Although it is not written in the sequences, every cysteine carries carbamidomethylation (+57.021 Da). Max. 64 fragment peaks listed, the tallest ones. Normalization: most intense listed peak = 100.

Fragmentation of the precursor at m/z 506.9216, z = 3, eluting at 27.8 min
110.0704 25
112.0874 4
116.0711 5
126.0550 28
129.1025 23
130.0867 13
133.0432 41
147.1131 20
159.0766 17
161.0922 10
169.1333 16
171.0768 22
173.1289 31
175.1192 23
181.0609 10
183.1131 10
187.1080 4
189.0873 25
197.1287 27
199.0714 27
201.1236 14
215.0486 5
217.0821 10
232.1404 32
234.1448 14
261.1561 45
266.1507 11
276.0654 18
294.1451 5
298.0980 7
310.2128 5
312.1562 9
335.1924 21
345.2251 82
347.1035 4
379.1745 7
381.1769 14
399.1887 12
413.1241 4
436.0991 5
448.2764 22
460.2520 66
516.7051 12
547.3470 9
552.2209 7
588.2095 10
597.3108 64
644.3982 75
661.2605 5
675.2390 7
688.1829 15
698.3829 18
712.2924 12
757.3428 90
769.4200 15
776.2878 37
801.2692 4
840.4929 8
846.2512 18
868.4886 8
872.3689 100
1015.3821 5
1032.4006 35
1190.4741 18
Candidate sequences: {"TSSHTM[Oxidation]DVPVITSK": "firm, 99%"}
Elemental formula: C63H107N17O24S; Calculated monoisotopic mass: 1517.7396 Da; Matched intensity: 25%; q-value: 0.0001; Organism: Schistosoma mansoni; Observed mass: 1517.743 Da; Stretches of unproven order: T1-S2, S3-M6
Ion assignments: 110.07 [immonium H], 129.10 [y1-H2O], 130.09 [y1-NH3], 147.11 [y1], 161.09 [a2], 171.08 [b2-H2O], 189.09 [b2], 234.14 [y2], 310.21 [internal-PVI], 312.16 [internal-DVP], 335.19 [y3], 448.28 [y4], 547.35 [y5], 644.40 [y6], 661.26 [b6], 712.29 [b7-CH4SO], 776.29 [b7]
Looks chimeric with: ESLSACDCHDLGR (3+, m/z 507.21): 175.12 [y1], 217.08 [b2], 232.14 [y2], 345.23 [y3], 460.25 [y4], 597.31 [y5], 757.34 [y6], 872.37 [y7], 1032.40 [y8], 1190.47 [y10]

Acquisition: The sample was prepared from Schistosoma mansoni. Conditions of this sample: material: esophageal fragment; time: adult, 45 days after mouse infection. Peptides were produced with trypsin as the protease.